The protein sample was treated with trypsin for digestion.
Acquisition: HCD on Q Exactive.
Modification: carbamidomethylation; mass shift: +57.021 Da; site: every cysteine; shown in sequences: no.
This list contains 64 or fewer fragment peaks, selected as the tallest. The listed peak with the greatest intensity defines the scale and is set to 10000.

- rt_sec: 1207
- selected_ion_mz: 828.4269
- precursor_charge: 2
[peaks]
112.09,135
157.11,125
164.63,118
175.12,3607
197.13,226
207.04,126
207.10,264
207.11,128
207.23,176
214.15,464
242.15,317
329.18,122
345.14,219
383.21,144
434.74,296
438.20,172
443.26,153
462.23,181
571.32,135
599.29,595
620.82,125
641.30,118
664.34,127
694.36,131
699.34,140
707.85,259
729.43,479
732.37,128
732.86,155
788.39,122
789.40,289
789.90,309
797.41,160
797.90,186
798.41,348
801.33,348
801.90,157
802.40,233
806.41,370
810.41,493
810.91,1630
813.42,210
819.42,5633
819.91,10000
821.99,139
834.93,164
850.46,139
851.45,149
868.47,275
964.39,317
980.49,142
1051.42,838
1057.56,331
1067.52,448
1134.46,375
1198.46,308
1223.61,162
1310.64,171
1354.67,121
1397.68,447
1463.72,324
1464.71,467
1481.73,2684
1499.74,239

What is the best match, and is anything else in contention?
QLSSGVSEIRHTADR
Match probability: 0.99
Other contenders: none in contention

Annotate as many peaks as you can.
175.12 is y1, 462.23 is y4, 599.29 is y5, 868.47 is y7, 434.74 is y7^2, 620.82 is y11^2, 664.34 is y12^2, 707.85 is y13^2, 242.15 is b2, 329.18 is b3, 1057.56 is b10, 1481.73 is b14, 157.11 is y1-H2O, 850.46 is y7-H2O, 851.45 is y7-NH3, 980.49 is y8-NH3, 1067.52 is y9-NH3, 1223.61 is y11-NH3, 1310.64 is y12-NH3, 1397.68 is y13-NH3, 699.34 is y13-NH3^2, 1463.72 is b14-H2O, 1464.71 is b14-NH3, 732.37 is b14-H2O^2, 732.86 is b14-NH3^2, 214.15 is a2, 819.42 is precursor-H2O^2, 819.91 is precursor-NH3^2, 112.09 is imm. R-NH3